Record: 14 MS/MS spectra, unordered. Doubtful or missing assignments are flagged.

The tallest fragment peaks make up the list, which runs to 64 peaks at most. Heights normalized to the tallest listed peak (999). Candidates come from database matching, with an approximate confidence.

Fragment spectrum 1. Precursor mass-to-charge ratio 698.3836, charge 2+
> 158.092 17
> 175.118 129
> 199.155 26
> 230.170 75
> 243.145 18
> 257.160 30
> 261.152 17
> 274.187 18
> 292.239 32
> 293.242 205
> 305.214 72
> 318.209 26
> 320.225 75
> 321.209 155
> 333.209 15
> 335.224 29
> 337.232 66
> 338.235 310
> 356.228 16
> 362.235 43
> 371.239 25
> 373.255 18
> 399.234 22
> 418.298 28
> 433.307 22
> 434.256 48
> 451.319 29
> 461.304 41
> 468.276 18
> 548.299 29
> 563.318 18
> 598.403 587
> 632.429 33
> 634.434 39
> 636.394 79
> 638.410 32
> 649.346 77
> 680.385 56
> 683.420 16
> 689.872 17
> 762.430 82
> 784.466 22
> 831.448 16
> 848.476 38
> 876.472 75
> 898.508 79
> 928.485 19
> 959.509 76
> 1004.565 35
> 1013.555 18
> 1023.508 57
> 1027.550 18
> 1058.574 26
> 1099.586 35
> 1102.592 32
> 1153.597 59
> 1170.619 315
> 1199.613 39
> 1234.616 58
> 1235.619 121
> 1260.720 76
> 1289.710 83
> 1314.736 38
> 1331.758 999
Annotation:
158.092: y(1)-NH3
175.118: y(1)
257.160: y(2)-NH3
274.187: y(2)
305.214: intact tag
356.228: y(3)-NH3
373.255: y(3)
434.256: b(1)
548.299: b(2)
649.346: b(3)
683.420: y(6)-CH4SO
689.872: precursor-NH3²⁺
762.430: b(4)
784.466: y(7)-CH4SO
848.476: a(5)
876.472: b(5)
898.508: y(8)-CH4SO
959.509: b(6)-CH4SO
1023.508: b(6)
1058.574: b(7)-CH4SO
Sequences that fit:
* (tmtpro)-ENTLNM(ox)VVR | very likely, 90%
Molecular formula: C52[13C]7H103N15[15N]2O19S
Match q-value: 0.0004
From protein: Serine protease HTRA1 (Htra1, Q9R118)
Location: 455-463

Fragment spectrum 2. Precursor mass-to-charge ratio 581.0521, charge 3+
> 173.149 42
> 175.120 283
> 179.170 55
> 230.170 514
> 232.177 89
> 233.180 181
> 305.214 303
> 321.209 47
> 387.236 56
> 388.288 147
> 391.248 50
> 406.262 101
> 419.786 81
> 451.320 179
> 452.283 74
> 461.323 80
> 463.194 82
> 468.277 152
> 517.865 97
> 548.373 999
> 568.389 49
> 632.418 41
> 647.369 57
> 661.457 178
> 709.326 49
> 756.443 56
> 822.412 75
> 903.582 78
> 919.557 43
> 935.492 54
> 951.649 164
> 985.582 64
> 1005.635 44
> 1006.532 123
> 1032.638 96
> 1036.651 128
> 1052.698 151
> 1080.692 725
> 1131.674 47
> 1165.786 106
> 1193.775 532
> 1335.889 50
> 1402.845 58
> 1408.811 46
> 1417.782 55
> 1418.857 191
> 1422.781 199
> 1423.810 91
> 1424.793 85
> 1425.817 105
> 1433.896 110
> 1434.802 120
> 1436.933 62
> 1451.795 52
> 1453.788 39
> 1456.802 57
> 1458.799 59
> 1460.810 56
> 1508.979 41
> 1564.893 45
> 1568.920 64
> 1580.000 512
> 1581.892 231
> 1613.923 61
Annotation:
305.214: intact tag
387.236: y(4)-NH3²⁺
406.262: b(1)
419.786: b(2)²⁺
451.320: y(1)
548.373: y(2)
661.457: y(3)
903.582: y(5)
951.649: b(3)
1052.698: a(4)
1080.692: b(4)
1165.786: a(5)
1193.775: b(5)
1335.889: y(6)
Sequences that fit:
* (tmtpro)-TK(tmtpro)LELPK(tmtpro) | near certain, 99%
Molecular formula: C62[13C]21H144N12[15N]6O20
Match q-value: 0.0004
From protein: Plasminogen receptor (KT) (Plgrkt, Q9D3P8)
Location: 119-125

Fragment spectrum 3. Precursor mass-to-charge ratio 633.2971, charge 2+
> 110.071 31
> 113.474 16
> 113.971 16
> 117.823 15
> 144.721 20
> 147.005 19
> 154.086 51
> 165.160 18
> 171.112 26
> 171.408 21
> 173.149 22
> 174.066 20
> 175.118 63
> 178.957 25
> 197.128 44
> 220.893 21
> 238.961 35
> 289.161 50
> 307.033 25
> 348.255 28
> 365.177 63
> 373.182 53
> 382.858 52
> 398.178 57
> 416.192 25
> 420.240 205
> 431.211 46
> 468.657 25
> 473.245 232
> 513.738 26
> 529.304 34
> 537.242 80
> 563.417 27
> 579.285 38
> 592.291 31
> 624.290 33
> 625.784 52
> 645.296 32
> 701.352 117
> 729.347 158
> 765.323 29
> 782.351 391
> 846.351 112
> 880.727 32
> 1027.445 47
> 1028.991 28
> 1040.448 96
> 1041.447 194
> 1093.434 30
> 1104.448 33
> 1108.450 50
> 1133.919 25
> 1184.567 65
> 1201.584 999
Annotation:
110.071: imm(H)
175.118: y(1)
289.161: y(2)
365.177: b(4)²⁺
373.182: y(3)-NH3
420.240: b(1)
473.245: y(4)-CH4SO
529.304: a(2)
537.242: y(4)
624.290: precursor-H2O²⁺
645.296: y(6)-CH4SO
701.352: a(4)
729.347: b(4)
782.351: y(7)-CH4SO
846.351: y(7)
Sequences that fit:
* (tmtpro)-DHGDM(ox)TNR | very likely, 95%
Molecular formula: C43[13C]7H81N15[15N]2O19S
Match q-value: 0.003
From protein: Pre-mRNA-processing-splicing factor 8 (Prpf8, Q99PV0)
Location: 72-79

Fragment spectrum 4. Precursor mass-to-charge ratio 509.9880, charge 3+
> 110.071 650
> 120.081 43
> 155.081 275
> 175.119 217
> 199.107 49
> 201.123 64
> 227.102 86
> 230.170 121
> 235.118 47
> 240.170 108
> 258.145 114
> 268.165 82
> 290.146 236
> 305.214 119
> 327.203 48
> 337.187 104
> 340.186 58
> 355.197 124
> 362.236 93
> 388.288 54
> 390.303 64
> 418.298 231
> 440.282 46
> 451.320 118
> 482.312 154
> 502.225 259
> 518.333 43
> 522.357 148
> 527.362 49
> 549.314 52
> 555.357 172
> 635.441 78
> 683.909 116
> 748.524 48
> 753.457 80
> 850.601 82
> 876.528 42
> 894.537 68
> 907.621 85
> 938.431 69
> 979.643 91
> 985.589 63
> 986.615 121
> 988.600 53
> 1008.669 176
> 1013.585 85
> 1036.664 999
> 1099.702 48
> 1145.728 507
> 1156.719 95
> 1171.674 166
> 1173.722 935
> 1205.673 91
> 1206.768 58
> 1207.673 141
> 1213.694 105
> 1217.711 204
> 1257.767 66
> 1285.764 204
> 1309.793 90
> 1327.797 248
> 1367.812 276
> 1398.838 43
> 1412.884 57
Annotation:
120.081: imm(F)
175.119: y(1)
305.214: intact tag
390.303: a(1)
418.298: b(1)
549.314: y(4)
850.601: b(2)
979.643: b(3)
1206.768: b(5)
Sequences that fit:
* (tmtpro)-LK(tmtpro)EINFR | very likely, 90%
Molecular formula: C58[13C]14H120N14[15N]4O17
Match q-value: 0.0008
From protein: Leucine-rich repeat-containing protein 47 (Lrrc47, Q505F5)
Location: 229-235

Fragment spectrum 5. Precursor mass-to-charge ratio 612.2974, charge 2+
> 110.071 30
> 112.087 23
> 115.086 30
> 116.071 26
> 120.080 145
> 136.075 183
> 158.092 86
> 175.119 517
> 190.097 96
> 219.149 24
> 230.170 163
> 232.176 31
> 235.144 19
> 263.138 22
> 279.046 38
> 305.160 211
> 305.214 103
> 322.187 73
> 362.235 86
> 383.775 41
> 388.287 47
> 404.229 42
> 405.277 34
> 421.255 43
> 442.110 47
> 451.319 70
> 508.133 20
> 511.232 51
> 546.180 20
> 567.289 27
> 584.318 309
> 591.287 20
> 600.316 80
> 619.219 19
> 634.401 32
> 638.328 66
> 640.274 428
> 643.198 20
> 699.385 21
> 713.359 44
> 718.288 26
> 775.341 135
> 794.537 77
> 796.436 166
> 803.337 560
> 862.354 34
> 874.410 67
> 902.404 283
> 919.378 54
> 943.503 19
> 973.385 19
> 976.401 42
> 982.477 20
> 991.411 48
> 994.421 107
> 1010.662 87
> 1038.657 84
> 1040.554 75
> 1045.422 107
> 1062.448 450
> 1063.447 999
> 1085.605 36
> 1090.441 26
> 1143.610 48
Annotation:
112.087: imm(R-NH3)
120.080: imm(F)
136.075: imm(Y)
158.092: y(1)-NH3
175.119: y(1)
235.144: internal-YV-CO
263.138: internal-YV
279.046: internal-C[+45.9877]E
305.160: y(2)-NH3
305.214: intact tag
322.187: y(2)
362.235: b(1)
404.229: y(3)-NH3
421.255: y(3)
442.110: internal-C[+45.9877]EY
511.232: b(2)
567.289: y(4)-NH3
584.318: y(4)
640.274: b(3)
713.359: y(5)
775.341: a(4)
803.337: b(4)
862.354: y(6)
874.410: a(5)
902.404: b(5)
Sequences that fit:
* [+304.2071]-GC[+45.9877]EYVFR | very likely, 90%
From protein: Titin (Ttn, A2ASS6)
Location: 19460-19466

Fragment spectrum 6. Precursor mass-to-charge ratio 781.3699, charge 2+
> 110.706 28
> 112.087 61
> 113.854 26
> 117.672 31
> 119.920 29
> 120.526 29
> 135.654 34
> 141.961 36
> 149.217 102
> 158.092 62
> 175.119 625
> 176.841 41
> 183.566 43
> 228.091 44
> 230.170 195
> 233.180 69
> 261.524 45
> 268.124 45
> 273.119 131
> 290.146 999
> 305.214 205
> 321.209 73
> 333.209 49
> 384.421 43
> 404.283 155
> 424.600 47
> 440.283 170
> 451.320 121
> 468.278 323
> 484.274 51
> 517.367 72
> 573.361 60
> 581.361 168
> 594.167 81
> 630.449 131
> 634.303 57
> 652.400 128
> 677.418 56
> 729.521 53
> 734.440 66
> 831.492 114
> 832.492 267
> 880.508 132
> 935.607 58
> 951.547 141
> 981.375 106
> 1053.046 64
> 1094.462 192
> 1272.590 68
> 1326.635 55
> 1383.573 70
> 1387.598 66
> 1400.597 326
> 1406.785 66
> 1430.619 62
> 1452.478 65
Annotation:
112.087: imm(R-NH3)
158.092: y(1)-NH3
175.119: y(1)
273.119: y(2)-NH3
290.146: y(2)
305.214: intact tag
440.283: a(1)
468.278: b(1)
581.361: b(2)
594.167: y(5)-NH3
652.400: b(3)
880.508: b(5)
951.547: b(6)
981.375: y(9)
1094.462: y(10)
1272.590: b(9)
Sequences that fit:
* [+304.2071]-YLAEVAC[+45.9877]GDDR | very likely, 90%
From protein: 14-3-3 protein theta (Ywhaq, P68254)
Location: 128-138

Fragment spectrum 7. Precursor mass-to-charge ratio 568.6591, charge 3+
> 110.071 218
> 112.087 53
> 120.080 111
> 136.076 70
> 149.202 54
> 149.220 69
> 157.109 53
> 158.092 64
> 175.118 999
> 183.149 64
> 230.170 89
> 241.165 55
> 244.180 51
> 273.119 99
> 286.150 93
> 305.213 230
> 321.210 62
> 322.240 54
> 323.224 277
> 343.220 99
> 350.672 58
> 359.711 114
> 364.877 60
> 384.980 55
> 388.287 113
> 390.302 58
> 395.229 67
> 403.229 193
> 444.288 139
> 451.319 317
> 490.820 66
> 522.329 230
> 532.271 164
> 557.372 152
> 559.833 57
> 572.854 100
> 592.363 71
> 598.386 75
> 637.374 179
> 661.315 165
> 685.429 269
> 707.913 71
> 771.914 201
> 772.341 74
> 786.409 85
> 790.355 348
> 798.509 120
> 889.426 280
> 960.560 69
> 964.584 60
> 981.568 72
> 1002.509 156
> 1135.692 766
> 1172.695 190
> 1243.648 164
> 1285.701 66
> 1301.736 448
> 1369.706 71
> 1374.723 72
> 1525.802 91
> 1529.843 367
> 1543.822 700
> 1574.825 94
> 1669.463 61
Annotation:
112.087: imm(R-NH3)
157.109: y(1)-H2O
158.092: y(1)-NH3
175.118: y(1)
273.119: y(2)-NH3
305.213: intact tag
343.220: b(3)-NH3²⁺
403.229: y(3)
522.329: b(6)²⁺
532.271: y(4)
557.372: b(2)-NH3
661.315: y(5)
685.429: b(3)-NH3
707.913: b(9)²⁺
772.341: y(6)-H2O
790.355: y(6)
798.509: b(4)-NH3
889.426: y(7)
1002.509: y(8)
1172.695: b(7)
1243.648: y(10)
1301.736: b(8)
1529.843: b(10)
Sequences that fit:
* (tmtpro)-RIQLVEEELDR | near certain, 99%
Molecular formula: C67[13C]7H127N19[15N]2O24
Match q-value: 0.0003

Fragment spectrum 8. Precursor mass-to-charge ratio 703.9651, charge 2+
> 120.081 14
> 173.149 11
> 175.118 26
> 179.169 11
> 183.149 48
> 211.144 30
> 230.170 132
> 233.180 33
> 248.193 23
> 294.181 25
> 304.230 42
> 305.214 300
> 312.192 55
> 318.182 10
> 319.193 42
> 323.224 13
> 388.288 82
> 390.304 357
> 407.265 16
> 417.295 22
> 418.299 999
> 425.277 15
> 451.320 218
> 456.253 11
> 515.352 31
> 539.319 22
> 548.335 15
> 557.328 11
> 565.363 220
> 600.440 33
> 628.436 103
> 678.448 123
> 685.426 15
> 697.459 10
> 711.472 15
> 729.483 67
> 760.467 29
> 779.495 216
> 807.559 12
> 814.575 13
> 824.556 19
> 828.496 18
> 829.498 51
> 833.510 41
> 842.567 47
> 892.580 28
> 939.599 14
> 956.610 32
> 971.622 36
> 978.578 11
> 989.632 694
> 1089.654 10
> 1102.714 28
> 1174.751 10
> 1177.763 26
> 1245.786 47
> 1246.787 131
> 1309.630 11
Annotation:
183.149: internal-PI-CO
211.144: internal-PI
294.181: internal-PIT-H2O
305.214: intact tag
312.192: internal-PIT
390.304: a(1)
418.299: b(1)
425.277: internal-PITL
451.320: y(1)
515.352: b(2)
539.319: internal-PITLN
548.335: y(2)-NH3
565.363: y(2)
600.440: a(3)
628.436: b(3)
678.448: y(3)
711.472: b(4)-H2O
729.483: b(4)
779.495: y(4)
814.575: a(5)
824.556: b(5)-H2O
842.567: b(5)
892.580: y(5)
956.610: b(6)
971.622: y(6)-H2O
989.632: y(6)
Sequences that fit:
* (tmtpro)-LPITLNK(tmtpro) | likely, 80%
* (tmtpro)-IPLTINK(tmtpro) | long shot, 20%
These differ only by I and L, which have the same mass.

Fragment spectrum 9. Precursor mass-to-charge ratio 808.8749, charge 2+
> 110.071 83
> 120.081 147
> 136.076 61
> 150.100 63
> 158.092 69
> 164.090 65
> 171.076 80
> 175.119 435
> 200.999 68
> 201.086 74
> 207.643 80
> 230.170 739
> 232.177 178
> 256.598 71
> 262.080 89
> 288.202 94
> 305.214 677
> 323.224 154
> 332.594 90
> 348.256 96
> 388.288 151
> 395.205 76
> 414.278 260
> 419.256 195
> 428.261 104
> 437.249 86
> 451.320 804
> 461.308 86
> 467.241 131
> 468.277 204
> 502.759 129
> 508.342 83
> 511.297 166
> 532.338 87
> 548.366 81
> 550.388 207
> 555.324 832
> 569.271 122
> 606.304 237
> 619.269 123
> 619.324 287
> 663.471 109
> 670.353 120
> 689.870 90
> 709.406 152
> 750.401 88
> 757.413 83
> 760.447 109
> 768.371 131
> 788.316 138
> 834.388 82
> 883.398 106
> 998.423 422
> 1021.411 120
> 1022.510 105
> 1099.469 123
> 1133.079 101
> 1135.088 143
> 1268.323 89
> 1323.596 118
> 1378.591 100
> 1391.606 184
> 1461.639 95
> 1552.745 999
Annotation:
158.092: y(1)-NH3
175.119: y(1)
305.214: intact tag
419.256: b(1)
532.338: b(2)
555.324: y(5)-CH4SO
619.324: y(5)
670.353: y(6)-CH4SO
768.371: b(4)
883.398: b(5)
998.423: b(6)
1021.411: y(9)-CH4SO
1099.469: b(7)
Sequences that fit:
* [+304.2071]-NLC[+45.9877]SDDTPM[+15.9949]VR | very likely, 90%
From protein: Serine/threonine-protein phosphatase 2A 65 kDa regulatory subunit A alpha isoform (Ppp2r1a, Q76MZ3)
Location: 172-182

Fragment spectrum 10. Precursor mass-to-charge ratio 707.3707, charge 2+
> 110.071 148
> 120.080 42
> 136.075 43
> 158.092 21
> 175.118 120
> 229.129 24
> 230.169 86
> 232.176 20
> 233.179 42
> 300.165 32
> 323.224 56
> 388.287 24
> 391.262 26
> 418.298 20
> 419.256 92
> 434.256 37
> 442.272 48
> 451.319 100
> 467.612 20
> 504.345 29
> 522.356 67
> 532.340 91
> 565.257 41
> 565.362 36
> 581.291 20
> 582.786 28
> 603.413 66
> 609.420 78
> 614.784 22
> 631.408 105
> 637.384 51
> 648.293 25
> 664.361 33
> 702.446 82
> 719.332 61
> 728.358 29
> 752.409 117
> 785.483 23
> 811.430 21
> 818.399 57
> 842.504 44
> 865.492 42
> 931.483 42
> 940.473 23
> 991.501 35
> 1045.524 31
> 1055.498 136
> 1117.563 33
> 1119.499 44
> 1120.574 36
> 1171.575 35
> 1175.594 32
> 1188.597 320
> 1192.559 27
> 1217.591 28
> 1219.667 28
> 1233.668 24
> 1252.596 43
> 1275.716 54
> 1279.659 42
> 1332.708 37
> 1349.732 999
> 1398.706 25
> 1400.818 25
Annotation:
158.092: y(1)-NH3
175.118: y(1)
229.129: y(2)-NH3
391.262: a(1)
419.256: b(1)
504.345: a(2)
532.340: b(2)
565.257: y(5)
603.413: a(3)
631.408: b(3)
648.293: y(6)-CH4SO
702.446: b(4)
719.332: y(7)-CH4SO
785.483: b(5)-CH4SO
818.399: y(8)-CH4SO
842.504: b(6)-CH4SO
931.483: y(9)-CH4SO
991.501: b(7)-CH4SO
1055.498: b(7)
Sequences that fit:
* [+304.2071]-NLVAM[+15.9949]GC[+45.9877]LAR | very likely, 90%
From protein: Immunoglobulin heavy constant mu (Ighm, P01872)
Location: 21-30

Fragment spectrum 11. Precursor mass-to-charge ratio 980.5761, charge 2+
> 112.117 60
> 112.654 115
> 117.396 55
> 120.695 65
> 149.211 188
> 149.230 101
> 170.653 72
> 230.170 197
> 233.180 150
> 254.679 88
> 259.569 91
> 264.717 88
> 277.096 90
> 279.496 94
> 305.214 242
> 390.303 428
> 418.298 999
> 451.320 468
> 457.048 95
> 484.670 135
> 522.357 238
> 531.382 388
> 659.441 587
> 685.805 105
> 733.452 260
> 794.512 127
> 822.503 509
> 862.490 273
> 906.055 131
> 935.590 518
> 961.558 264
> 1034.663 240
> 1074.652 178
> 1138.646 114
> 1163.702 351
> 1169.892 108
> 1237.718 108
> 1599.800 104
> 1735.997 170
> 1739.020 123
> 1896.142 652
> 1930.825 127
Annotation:
305.214: intact tag
390.303: a(1)
418.298: b(1)
451.320: y(1)
522.357: y(2)
531.382: b(2)
659.441: b(3)
733.452: y(4)-CH4SO
794.512: a(4)
822.503: b(4)
862.490: y(5)-CH4SO
935.590: b(5)
961.558: y(6)-CH4SO
1034.663: b(6)
1074.652: y(7)-CH4SO
1138.646: y(7)
1163.702: b(7)
1237.718: y(8)-CH4SO
Sequences that fit:
* (tmtpro)-IIQYIVEM(ox)QAK(tmtpro) | near certain, 99%
Molecular formula: C77[13C]14H152N16[15N]4O24S
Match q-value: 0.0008

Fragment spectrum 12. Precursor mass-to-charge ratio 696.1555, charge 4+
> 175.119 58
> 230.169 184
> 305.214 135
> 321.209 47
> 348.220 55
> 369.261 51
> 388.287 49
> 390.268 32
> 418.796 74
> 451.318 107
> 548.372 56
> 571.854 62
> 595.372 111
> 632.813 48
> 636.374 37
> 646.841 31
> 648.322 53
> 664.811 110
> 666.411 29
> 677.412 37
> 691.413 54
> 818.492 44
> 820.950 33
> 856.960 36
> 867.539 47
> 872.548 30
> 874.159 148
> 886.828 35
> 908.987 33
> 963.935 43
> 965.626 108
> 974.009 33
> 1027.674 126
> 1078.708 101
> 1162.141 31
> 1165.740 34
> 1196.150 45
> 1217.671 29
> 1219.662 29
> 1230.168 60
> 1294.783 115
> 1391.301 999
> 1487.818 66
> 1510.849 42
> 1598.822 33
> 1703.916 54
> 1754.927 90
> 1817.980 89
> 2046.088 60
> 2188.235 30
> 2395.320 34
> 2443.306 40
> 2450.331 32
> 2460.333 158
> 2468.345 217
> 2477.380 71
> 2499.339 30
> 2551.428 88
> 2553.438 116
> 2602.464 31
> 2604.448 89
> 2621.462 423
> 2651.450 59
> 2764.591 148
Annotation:
305.214: intact tag
369.261: b(1)²⁺
418.796: b(2)²⁺
451.318: y(1)
571.854: y(5)²⁺
595.372: y(3)
636.374: y(6)²⁺
691.413: b(7)²⁺
908.987: y(11)²⁺
965.626: b(3)
1027.674: y(4)
1078.708: b(4)
1165.740: b(5)
1294.783: b(6)
1391.301: precursor²⁺
1487.818: y(8)
1510.849: b(8)
1754.927: b(10)
Sequences that fit:
* (tmtpro)-K(tmtpro)VELSESEEDK(tmtpro)GSK(tmtpro) | near certain, 99%
Molecular formula: C96[13C]28H209N21[15N]8O40
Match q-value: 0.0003
From protein: Serine/arginine repetitive matrix protein 1 (Srrm1, Q52KI8)
Location: 457-470

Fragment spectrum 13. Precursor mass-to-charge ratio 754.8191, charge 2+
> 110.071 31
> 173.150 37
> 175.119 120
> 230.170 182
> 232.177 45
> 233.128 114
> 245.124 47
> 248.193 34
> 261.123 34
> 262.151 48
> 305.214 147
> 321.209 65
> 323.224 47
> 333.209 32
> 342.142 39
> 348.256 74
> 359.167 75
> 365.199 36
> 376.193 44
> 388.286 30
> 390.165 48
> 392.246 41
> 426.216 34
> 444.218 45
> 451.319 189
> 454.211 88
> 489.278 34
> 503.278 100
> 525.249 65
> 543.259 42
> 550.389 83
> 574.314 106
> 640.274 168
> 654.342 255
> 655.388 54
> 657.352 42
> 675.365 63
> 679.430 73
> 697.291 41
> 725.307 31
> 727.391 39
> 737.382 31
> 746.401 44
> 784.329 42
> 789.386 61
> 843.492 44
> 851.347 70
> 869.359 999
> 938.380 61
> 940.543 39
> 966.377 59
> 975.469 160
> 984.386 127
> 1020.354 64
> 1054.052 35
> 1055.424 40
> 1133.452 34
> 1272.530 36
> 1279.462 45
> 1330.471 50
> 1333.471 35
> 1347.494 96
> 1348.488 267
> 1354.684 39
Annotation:
175.119: y(1)
245.124: y(2)-NH3
262.151: y(2)
305.214: intact tag
359.167: y(3)-NH3
376.193: y(3)
426.216: a(1)
454.211: b(1)
489.278: y(4)
525.249: b(2)
640.274: b(3)
697.291: b(4)
725.307: y(6)
784.329: b(5)
851.347: y(8)-H2O
869.359: y(8)
966.377: y(9)-H2O
984.386: y(9)
1020.354: b(7)
1055.424: y(10)
1133.452: b(8)
Sequences that fit:
* [+304.2071]-C[+45.9877]ADGSSC[+45.9877]INSR | very likely, 90%
From protein: Low-density lipoprotein receptor-related protein 2 (Lrp2, A2ARV4)
Location: 1195-1205

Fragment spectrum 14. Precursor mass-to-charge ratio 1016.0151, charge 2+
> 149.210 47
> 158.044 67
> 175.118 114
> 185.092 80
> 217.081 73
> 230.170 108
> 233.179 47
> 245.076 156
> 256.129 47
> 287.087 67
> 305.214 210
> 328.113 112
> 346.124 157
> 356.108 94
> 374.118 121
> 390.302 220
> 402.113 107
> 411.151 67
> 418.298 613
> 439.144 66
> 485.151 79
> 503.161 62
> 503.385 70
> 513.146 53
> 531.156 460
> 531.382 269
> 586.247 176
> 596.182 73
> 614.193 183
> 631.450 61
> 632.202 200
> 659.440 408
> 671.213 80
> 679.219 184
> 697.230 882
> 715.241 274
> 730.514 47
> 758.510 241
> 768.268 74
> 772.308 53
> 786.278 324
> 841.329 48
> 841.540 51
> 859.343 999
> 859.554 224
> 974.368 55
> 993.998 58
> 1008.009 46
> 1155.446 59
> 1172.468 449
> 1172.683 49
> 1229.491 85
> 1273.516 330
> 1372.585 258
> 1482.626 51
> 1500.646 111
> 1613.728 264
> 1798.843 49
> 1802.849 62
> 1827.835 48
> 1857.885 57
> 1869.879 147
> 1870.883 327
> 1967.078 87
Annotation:
175.118: y(1)
217.081: internal-TD
305.214: intact tag
390.302: a(1)
418.298: b(1)
503.385: a(2)
531.382: b(2)
586.247: y(4)
631.450: a(3)
659.440: b(3)
730.514: a(4)
758.510: b(4)
772.308: y(6)
841.329: y(7)-H2O
841.540: b(5)-H2O
859.343: y(7)
859.554: b(5)
974.368: y(8)
1155.446: y(10)-NH3
1172.468: y(10)
1172.683: b(8)
1273.516: y(11)
1372.585: y(12)
1482.626: y(13)-H2O
1500.646: y(13)
1613.728: y(14)
Sequences that fit:
* [+304.2071]-LLQVTPTDSGEYVC[+45.9877]R | very likely, 90%
From protein: Basement membrane-specific heparan sulfate proteoglycan core protein (Hspg2, E9PZ16)
Location: 2488-2502

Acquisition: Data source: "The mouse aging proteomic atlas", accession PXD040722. Organism of origin: Mus musculus. Digestion was done with trypsin. Analysis was carried out on Orbitrap Fusion Lumos.